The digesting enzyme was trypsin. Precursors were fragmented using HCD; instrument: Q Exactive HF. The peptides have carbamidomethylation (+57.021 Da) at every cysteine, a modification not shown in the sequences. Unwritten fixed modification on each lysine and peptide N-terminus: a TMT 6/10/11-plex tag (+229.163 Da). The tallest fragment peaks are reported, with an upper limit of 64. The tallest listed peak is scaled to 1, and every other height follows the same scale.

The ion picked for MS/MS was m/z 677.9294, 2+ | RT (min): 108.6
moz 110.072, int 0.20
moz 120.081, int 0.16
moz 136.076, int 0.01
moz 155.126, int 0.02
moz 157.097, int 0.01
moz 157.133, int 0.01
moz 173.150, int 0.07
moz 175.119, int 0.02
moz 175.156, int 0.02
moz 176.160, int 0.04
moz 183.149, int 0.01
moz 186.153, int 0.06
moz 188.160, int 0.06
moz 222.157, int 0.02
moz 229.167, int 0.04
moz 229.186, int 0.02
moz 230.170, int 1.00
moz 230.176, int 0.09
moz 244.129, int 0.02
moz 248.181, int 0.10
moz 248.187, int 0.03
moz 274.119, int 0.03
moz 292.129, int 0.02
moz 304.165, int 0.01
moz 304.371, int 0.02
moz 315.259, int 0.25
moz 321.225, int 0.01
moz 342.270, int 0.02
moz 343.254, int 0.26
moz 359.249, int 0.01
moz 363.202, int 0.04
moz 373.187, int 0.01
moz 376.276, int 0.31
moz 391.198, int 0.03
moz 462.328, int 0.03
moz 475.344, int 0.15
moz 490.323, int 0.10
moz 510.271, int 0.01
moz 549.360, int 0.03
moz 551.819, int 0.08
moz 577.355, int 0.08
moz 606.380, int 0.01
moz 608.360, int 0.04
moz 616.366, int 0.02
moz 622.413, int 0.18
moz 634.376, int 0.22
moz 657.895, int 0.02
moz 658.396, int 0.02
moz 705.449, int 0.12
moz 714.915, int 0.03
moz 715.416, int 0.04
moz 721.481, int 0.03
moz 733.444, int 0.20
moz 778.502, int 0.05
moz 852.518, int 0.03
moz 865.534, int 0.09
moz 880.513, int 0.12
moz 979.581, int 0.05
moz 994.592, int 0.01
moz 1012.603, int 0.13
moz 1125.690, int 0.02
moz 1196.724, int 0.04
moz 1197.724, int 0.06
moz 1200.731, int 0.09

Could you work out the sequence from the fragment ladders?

Precursor (2+) at m/z 677.9294: neutral mass 1353.844 Da.

In the y series, reading runs from the C-terminus and begins at water plus a proton (19.018):
y1 376.276: +357.258 = K(+229.16)
y2 475.344: +99.068 = V
y3 622.413: +147.069 = F
y4 721.481: +99.068 = V
y5 778.502: +57.021 = G
y6 865.534: +87.032 = S
y7 1012.603: +147.069 = F
Taking the last y ion from MH+ leaves 342.25 = L/I with the terminal +229.16

b series, read from the N-terminus, starting from a proton (1.007):
b1 343.254: +342.247 = L/I with the terminal +229.16
b2 490.323: +147.069 = F
b3 577.355: +87.032 = S
b4 634.376: +57.021 = G
b5 733.444: +99.068 = V
b6 880.513: +147.069 = F
b7 979.581: +99.068 = V
The whole peptide (MH+ - H2O) lies 357.26 above the last b ion, matching K(+229.16)

The match is the peptide IFSGVFVK. Its calculated mass is 1353.843 Da. The ladders do not distinguish L from I.

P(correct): 99%
Peaks accounted for: imm(F) (120.081), internal GV (157.097), tag ion (230.170), internal SGV (244.129), internal FSG-18 (274.119), internal FSG (292.129), internal GVF (304.165), a1 (315.259), b1 (343.254), y1-17 (359.249), y1 (376.276), internal FSGV (391.198), a2 (462.328), y2 (475.344), b2 (490.323), a3 (549.360), b3 (577.355), a4 (606.380), b4-18 (616.366), y3 (622.413), b4 (634.376), a5 (705.449), y4 (721.481), b5 (733.444), y5 (778.502), a6 (852.518), y6 (865.534), b6 (880.513), b7 (979.581), y7-18 (994.592), y7 (1012.603)